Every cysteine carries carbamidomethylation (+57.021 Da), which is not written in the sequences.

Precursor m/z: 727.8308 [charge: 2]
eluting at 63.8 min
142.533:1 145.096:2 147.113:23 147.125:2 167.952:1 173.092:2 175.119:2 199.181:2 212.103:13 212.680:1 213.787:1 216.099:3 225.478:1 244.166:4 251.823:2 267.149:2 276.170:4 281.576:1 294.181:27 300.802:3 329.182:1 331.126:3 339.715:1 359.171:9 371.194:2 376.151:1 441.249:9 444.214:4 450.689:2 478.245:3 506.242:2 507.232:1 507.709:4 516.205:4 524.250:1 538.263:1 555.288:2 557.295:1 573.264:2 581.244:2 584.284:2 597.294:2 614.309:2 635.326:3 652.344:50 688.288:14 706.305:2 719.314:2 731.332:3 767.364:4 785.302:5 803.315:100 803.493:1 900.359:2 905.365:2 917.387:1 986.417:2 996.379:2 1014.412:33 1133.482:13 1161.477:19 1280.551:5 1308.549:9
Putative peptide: ATDREDDPNFFK [0.99]
PTMs: none
Chemical formula: C63H91N17O23
Monoisotopic mass: 1453.6474 Da
Precursor mass error: -0.2 ppm
Intensity explained: 86%
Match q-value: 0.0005
Protein match: Glutamate dehydrogenase 1, mitochondrial (Glud1, P10860)
Position in protein: 57-68
Observed mass: 1453.647 Da
Cleavage: one end was not made by the enzyme
Residues whose order the peaks leave open: A1-T2, D3-R4
Assigned peaks: a2 at 145.096, y1 at 147.113, b2 at 173.092, internal PN at 212.103, y2-H2O at 276.170, y2 at 294.181, internal PNF at 359.171, y3 at 441.249, b4 at 444.214, b8++ at 450.689, internal PNFF at 506.242, b9++ at 507.709, internal DRED at 516.205, y4-NH3 at 538.263, y4 at 555.288, b5 at 573.264, b10++ at 581.244, y5 at 652.344, b6 at 688.288, parent-NH3++ at 719.314, y6 at 767.364, b7-H2O at 785.302, b7 at 803.315, b8 at 900.359, a9 at 986.417, b9 at 1014.412, a10 at 1133.482, b10 at 1161.477, a11 at 1280.551, b11 at 1308.549

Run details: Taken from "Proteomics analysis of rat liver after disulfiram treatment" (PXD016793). The analysed material came from Rattus norvegicus. Conditions of this sample: strain: Sprague-Dawley; material: liver; treatment: disulfiram; dose: 100 mg/kg body weight; medium: standard diet; time: 12 weeks. The proteins had been digested by trypsin. Data were collected with HCD fragmentation on Q Exactive.